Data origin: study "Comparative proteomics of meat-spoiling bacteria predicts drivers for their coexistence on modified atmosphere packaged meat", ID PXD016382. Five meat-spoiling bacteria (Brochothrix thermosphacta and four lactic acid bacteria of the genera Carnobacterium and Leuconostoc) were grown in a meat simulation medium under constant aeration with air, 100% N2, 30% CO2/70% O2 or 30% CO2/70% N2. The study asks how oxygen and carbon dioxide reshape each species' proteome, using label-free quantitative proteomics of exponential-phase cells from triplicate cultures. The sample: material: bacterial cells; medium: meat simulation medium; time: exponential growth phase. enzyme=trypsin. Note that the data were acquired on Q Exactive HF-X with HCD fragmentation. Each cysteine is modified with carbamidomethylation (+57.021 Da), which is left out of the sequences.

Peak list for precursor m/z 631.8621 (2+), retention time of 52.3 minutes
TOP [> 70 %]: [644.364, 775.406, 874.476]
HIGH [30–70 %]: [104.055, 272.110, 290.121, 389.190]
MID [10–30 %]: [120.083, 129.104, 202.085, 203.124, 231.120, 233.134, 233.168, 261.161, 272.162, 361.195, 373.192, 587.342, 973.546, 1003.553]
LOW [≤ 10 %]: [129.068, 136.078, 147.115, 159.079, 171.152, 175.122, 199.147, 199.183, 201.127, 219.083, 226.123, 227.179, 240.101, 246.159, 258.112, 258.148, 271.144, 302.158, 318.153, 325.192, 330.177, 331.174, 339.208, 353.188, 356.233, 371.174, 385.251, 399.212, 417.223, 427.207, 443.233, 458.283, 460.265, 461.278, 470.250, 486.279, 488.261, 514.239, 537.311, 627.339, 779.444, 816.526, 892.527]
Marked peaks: 129.104 [y1-H2O], 136.078 [Y immonium], 147.115 [y1], 240.101 [b2-H2O], 258.112 [b2], 261.161 [y2], 353.188 [b3-H2O], 356.233 [y3-H2O], 537.311 [y4], 779.444 [y6], 892.527 [y7]
Ranking:
#1 EQILEIYINK, probability 90%
Molecular formula: C58H95N13O18 | Monoisotopic mass: 1261.6918 Da | Error: +14.1 ppm | Intensity explained: 8% | Cleavages seen: 6 of 9 | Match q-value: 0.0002 | Neutral mass: 1261.710 Da | Order not fixed by the main ion series: E1-Q2, E5-I6, Y7-I8
Another precursor seems to contribute: ASMVVMGPMLAR (2+, m/z 631.83): 159.079 [b2], 175.122 [y1], 246.159 [y2], 290.121 [b3], 389.190 [b4], 488.261 [b5], 587.342 [y5], 644.364 [y6], 775.406 [y7], 874.476 [y8], 973.546 [y9]